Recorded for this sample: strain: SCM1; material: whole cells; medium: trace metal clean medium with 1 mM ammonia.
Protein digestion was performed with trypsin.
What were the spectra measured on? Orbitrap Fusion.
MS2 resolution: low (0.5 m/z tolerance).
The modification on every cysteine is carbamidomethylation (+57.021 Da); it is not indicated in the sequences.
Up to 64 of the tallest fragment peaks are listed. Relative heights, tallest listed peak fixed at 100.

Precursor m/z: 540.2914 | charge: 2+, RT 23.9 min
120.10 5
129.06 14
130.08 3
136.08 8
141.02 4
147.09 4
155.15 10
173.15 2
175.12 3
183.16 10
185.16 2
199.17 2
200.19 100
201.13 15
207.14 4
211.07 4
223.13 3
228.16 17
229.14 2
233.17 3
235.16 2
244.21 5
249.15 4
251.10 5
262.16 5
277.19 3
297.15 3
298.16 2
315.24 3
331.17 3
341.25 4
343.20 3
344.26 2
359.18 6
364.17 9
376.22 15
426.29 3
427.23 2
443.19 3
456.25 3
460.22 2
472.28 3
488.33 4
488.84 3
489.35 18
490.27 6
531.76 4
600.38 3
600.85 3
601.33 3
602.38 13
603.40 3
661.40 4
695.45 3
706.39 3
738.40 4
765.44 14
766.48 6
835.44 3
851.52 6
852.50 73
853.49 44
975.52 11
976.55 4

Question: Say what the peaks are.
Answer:
y1-H2O	129.06
imm(Y)	136.08
y1	147.09
a2	200.19
b2-NH3	211.07
b2	228.16
y2-H2O	244.21
y2	262.16
b3-H2O	297.15
b3	315.24
y3-NH3	359.18
y3	376.22
b4-H2O	460.22
y4-NH3	472.28
y4	489.35
y4 13C	490.27
y5	602.38
y5 13C	603.40
y6	765.44
y6 13C	766.48
y7-NH3	835.44
y7	852.50
y7 13C	853.49

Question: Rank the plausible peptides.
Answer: NISYLLNDK - very high, 99%

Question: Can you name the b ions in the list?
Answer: b2 and b3.